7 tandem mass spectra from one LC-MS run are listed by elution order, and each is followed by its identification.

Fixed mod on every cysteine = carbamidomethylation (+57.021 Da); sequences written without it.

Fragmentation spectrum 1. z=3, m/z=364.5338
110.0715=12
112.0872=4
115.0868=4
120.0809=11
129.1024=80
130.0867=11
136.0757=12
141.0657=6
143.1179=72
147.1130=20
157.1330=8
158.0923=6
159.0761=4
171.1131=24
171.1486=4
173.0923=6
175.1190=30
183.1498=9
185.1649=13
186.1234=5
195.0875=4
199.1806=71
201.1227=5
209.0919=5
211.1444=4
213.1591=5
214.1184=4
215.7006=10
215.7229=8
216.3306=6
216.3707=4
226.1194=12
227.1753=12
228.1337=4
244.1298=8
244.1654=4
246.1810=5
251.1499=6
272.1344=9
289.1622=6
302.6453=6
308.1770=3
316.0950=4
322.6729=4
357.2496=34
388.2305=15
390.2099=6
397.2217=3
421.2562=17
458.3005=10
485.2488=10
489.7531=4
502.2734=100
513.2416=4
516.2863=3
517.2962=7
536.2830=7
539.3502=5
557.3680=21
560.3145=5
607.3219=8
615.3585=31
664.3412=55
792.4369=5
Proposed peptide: IADKGADFVR [very strong, 99%]
PTMs: none
Matched intensity: 17%
Organism: Brachypodium distachyon
Precursor neutral mass: 1090.580 Da
Annotation: {"175.1190": "y1", "421.2562": "y3", "536.2830": "y4", "607.3219": "y5", "664.3412": "y6", "792.4369": "y7", "489.7531": "y9 2+", "158.0923": "y1-NH3", "157.1330": "a2", "112.0872": "immonium R-NH3", "120.0809": "immonium F"}

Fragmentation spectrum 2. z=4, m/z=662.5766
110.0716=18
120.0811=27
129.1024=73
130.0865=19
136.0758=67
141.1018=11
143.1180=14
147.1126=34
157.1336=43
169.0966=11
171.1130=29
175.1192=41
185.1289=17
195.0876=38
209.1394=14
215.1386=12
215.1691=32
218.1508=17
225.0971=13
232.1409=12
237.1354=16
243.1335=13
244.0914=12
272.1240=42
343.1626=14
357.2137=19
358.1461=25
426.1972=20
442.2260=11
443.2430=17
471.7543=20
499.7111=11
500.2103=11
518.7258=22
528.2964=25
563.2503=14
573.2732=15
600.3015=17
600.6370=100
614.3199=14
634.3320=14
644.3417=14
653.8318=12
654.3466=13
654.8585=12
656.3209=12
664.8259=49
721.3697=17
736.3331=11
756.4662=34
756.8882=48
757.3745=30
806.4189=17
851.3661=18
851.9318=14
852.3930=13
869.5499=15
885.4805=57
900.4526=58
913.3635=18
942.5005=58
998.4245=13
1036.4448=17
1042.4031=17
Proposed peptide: GRGGSTGYDNAVALPAGGRGDEEELAK [strong, 90%]
PTMs: none
Matched intensity: 28%
Organism: Brachypodium distachyon
Precursor neutral mass: 2646.277 Da
Annotation: {"147.1126": "y1", "218.1508": "y2", "664.8259": "y13 2+", "721.3697": "y14 2+", "756.8882": "y15 2+", "806.4189": "y16 2+", "573.2732": "b7", "736.3331": "b8", "851.3661": "b9", "1036.4448": "b11", "518.7258": "b11 2+", "129.1024": "y1-H2O", "130.0865": "y1-NH3", "656.3209": "y13-NH3 2+", "136.0758": "immonium Y"}

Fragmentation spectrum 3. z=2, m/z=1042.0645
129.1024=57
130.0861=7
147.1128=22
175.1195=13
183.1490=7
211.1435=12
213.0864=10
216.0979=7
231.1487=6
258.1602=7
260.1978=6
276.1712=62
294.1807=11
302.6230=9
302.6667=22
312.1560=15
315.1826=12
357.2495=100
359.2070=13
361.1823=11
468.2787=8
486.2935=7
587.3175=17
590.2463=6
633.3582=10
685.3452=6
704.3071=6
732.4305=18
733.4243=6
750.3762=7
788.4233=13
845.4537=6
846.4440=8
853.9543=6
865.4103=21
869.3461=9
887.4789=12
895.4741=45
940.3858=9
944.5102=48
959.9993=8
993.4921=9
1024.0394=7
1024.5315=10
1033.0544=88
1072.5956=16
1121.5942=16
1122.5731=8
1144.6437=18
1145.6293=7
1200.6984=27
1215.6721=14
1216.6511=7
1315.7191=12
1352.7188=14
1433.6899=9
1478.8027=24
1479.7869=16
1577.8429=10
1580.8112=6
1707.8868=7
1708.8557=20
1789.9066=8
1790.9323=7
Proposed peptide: FKTEVYDKKPDVFEPLK [very strong, 99%]
PTMs: none
Matched intensity: 72%
Organism: Brachypodium distachyon
Precursor neutral mass: 2082.114 Da
Annotation: {"147.1128": "y1", "260.1978": "y2", "357.2495": "y3", "486.2935": "y4", "633.3582": "y5", "732.4305": "y6", "944.5102": "y8", "1072.5956": "y9", "1200.6984": "y10", "1315.7191": "y11", "1478.8027": "y12", "1577.8429": "y13", "853.9543": "y14 2+", "276.1712": "b2", "129.1024": "y1-H2O", "130.0861": "y1-NH3", "468.2787": "y4-H2O", "1790.9323": "y15-NH3", "895.4741": "y15-H2O 2+", "258.1602": "b2-H2O", "359.2070": "b3-H2O", "587.3175": "b5-H2O", "750.3762": "b6-H2O", "865.4103": "b7-H2O", "993.4921": "b8-H2O", "1121.5942": "b9-H2O", "1122.5731": "b9-NH3", "1580.8112": "b13-NH3", "1708.8557": "b14-H2O", "959.9993": "b16-H2O 2+", "1033.0544": "prec-H2O 2+", "183.1490": "int PL-CO", "211.1435": "int PL", "213.0864": "int PD", "312.1560": "int PDV"}

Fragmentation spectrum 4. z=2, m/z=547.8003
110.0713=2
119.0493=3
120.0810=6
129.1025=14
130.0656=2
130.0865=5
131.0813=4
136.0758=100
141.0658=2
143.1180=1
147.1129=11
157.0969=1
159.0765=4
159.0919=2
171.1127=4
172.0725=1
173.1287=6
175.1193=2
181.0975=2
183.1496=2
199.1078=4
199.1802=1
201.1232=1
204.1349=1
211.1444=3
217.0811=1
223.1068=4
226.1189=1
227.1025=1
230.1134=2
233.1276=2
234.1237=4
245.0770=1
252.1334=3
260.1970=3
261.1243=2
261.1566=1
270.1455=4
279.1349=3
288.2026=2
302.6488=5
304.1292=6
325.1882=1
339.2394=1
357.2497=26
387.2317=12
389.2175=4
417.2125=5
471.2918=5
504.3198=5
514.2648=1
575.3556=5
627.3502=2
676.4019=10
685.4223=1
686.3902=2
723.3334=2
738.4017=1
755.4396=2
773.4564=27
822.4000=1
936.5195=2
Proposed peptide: ASYPTAFPLK [very strong, 99%]
PTMs: none
Matched intensity: 80%
Organism: Brachypodium distachyon
Precursor neutral mass: 1093.586 Da
Annotation: {"147.1129": "y1", "260.1970": "y2", "357.2497": "y3", "504.3198": "y4", "575.3556": "y5", "676.4019": "y6", "773.4564": "y7", "387.2317": "y7 2+", "936.5195": "y8", "159.0765": "b2", "129.1025": "y1-H2O", "130.0865": "y1-NH3", "339.2394": "y3-H2O", "755.4396": "y7-H2O", "141.0658": "b2-H2O", "304.1292": "b3-H2O", "131.0813": "a2", "171.1127": "int PT-CO", "181.0975": "int PT-H2O", "183.1496": "int PL-CO", "199.1078": "int PT", "211.1444": "int PL", "233.1276": "int YP-CO", "252.1334": "int PTA-H2O", "261.1243": "int YP", "270.1455": "int PTA", "417.2125": "int PTAF", "514.2648": "int PTAFP", "627.3502": "int PTAFPL", "120.0810": "immonium F", "136.0758": "immonium Y"}

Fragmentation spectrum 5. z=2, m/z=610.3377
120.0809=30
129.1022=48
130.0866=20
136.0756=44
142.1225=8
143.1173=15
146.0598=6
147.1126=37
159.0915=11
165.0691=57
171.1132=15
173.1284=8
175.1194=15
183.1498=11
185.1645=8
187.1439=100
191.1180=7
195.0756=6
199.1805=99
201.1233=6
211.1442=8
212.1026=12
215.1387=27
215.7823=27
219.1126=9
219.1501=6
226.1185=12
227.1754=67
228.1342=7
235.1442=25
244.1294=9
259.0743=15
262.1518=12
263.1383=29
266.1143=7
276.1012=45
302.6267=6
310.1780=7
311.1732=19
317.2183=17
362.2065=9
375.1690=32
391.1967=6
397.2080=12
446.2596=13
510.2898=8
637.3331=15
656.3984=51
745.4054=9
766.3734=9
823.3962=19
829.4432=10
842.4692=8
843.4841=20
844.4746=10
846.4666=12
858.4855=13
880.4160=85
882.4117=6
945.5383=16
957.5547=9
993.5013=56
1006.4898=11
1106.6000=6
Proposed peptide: LLIGGEFVESR [very strong, 99%]
PTMs: none
Matched intensity: 31%
Organism: Brachypodium distachyon
Precursor neutral mass: 1218.661 Da
Annotation: {"175.1194": "y1", "262.1518": "y2", "391.1967": "y3", "637.3331": "y5", "766.3734": "y6", "823.3962": "y7", "880.4160": "y8", "993.5013": "y9", "1106.6000": "y10", "227.1754": "b2", "199.1805": "a2", "228.1342": "int IGG", "120.0809": "immonium F"}

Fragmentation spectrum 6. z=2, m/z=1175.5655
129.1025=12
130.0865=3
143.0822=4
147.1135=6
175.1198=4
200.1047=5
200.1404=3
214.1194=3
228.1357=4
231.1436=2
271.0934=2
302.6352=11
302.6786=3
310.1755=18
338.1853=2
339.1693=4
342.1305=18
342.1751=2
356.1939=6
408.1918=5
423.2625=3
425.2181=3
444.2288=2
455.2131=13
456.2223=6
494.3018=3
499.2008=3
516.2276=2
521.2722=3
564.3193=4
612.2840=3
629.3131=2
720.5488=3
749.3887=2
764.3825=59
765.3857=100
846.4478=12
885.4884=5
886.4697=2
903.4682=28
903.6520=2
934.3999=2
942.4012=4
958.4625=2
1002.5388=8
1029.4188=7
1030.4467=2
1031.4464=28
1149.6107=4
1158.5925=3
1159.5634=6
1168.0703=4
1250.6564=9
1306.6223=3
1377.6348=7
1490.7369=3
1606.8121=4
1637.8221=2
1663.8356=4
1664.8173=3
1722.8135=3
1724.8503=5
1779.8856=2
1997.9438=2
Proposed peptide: AAAQTEDGPCVTFVGPGGAGNFVK [very strong, 99%]
PTMs: only the fixed ones
Matched intensity: 22%
Organism: Brachypodium distachyon
Precursor neutral mass: 2349.116 Da
Annotation: {"147.1135": "y1", "564.3193": "y5", "749.3887": "y8", "846.4478": "y9", "903.4682": "y10", "1002.5388": "y11", "1149.6107": "y12", "1250.6564": "y13", "1606.8121": "y16", "1663.8356": "y17", "143.0822": "b2", "214.1194": "b3", "342.1751": "b4", "129.1025": "y1-H2O", "130.0865": "y1-NH3", "425.2181": "b5-H2O"}

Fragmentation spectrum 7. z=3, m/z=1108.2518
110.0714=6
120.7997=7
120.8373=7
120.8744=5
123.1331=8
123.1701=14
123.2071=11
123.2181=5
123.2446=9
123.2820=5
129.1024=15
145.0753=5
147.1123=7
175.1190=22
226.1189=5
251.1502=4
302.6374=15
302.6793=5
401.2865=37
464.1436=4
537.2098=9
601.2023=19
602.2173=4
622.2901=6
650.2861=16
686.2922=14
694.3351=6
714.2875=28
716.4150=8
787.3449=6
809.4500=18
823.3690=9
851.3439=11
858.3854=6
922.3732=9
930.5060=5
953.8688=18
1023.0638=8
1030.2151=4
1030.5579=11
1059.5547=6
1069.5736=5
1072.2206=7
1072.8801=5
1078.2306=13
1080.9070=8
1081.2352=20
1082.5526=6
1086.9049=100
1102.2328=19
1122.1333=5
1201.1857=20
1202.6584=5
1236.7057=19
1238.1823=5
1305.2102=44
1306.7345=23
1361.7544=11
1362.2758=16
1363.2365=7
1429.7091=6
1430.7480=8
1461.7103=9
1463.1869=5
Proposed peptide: M(+15.99)SGGDHIHAGTVVGKLEGEREITLGFVDLLR [strong, 90%]
PTMs: oxidation on M1
Matched intensity: 59%
Precursor neutral mass: 3321.734 Da
Annotation: {"175.1190": "y1", "401.2865": "y3", "716.4150": "y12 2+", "809.4500": "y14 2+", "930.5060": "y16 2+", "1023.0638": "y18 2+", "1122.1333": "y20 2+", "1201.1857": "y22 2+", "1236.7057": "y23 2+", "1305.2102": "y24 2+", "1361.7544": "y25 2+", "1030.2151": "y29 3+", "464.1436": "b5", "601.2023": "b6", "714.2875": "b7", "851.3439": "b8", "922.3732": "b9", "1461.7103": "b28 2+", "650.2861": "b7-CH4SO", "787.3449": "b8-CH4SO", "858.3854": "b9-CH4SO", "686.2922": "a7", "1086.9049": "prec-CH4SO 3+", "1102.2328": "prec-H2O 3+", "110.0714": "immonium H", "1030.5579": "y29 3+ isotope"}

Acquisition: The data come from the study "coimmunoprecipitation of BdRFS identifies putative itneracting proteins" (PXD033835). Origin (species): Brachypodium distachyon. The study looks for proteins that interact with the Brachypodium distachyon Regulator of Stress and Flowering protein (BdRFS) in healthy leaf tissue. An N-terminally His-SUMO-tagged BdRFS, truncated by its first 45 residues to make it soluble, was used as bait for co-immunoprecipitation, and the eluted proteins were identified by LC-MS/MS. Sample details: material: leaf; health: healthy; extract: co-immunoprecipitation eluate, in-gel trypsin digest. Proteolytic enzyme: trypsin. These are HCD spectra acquired on Q Exactive HF.